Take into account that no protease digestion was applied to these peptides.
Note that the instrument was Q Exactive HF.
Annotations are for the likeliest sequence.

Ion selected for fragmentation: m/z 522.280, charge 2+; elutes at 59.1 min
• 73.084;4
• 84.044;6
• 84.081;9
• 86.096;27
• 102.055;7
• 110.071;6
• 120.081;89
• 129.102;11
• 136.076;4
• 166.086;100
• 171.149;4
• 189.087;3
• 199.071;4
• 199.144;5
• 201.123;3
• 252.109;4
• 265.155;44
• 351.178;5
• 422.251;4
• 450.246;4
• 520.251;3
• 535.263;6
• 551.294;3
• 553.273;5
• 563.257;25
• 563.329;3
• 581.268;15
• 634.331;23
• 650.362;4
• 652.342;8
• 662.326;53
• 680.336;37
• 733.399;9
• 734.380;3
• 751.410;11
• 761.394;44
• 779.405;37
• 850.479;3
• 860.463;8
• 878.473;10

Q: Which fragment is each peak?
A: 84.044 = Imm-E-H2O; 86.096 = Imm-L/I; 102.055 = a1+; 110.071 = Imm-H; 120.081 = Imm-F; 166.086 = y1+; 171.149 = internal VV-CO; 189.087 = a2+; 199.071 = b2-H2O+; 199.144 = internal VV; 201.123 = internal SI; 252.109 = internal NH; 265.155 = y2+; 351.178 = internal NHV; 450.246 = internal NHVV; 553.273 = a5+; 563.257 = b5-H2O+; 581.268 = b5+; 652.342 = a6+; 662.326 = b6-H2O+; 680.336 = b6+; 751.410 = a7+; 761.394 = b7-H2O+; 779.405 = b7+; 850.479 = a8+; 860.463 = b8-H2O+; 878.473 = b8+

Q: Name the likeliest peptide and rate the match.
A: ESINHVVVF [99%]

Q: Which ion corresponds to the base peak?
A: At m/z 166.086 the ion is y1+, which denotes the last residue (F), charge 1+.

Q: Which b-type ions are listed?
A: b5, b6, b7 and b8.